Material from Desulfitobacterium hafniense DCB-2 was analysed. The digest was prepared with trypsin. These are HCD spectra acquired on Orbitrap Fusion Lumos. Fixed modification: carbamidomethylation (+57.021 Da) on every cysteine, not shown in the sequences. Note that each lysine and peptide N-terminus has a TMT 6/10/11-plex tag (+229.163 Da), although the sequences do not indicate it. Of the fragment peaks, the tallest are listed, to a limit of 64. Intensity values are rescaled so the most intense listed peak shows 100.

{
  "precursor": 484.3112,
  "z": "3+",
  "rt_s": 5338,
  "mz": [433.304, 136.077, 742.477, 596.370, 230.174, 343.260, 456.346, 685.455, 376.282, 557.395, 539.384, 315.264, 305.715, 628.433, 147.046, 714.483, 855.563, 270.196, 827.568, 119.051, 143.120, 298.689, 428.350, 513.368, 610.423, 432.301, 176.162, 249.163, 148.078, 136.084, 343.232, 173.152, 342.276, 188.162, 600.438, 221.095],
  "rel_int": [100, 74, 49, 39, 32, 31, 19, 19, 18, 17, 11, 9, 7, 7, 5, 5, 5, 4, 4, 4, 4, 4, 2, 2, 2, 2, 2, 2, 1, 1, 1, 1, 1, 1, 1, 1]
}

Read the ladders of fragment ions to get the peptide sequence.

The precursor is at m/z 484.3112, its charge is 3+, and its neutral mass is 1449.912 Da.

y series | from C-terminus | start H2O + H+ (19.018):
y1 376.282: +357.264 = K(+229.16)
y2 433.304: +57.022 = G
y3 596.370: +163.066 = Y
Gap between the last y ion and the whole peptide (MH+): 854.55 = residues not identified by this step

We read the b series from the N-terminus, starting from a proton (1.007):
b1 343.260: +342.253 = L/I with the terminal +229.16
b2 456.346: +113.086 = L/I
b3 557.395: +101.049 = T
b4 628.433: +71.038 = A
b5 685.455: +57.022 = G
b6 742.477: +57.022 = G
b7 855.563: +113.086 = L/I
MH+ less water exceeds the last b ion by 577.35, corresponding to residues not identified by this step

The sequence assigned to this spectrum is IITAGGIYGK, and its computed mass is 1449.896 Da. Caveat: nothing in these steps tells L from I.

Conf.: 0.99
Ions assigned: 376.282: y1 +K; 433.304: y2 +G; 596.370: y3 +Y; 298.689: y3++; 343.260: b1 +I; 456.346: b2 +I; 557.395: b3 +T; 628.433: b4 +A; 685.455: b5 +G; 742.477: b6 +G; 855.563: b7 +I; 539.384: b3-H2O; 610.423: b4-H2O; 315.264: a1; 428.350: a2; 600.438: a4; 714.483: a6; 827.568: a7; 221.095: internal YG; 136.077: imm Y; 230.174: tag ion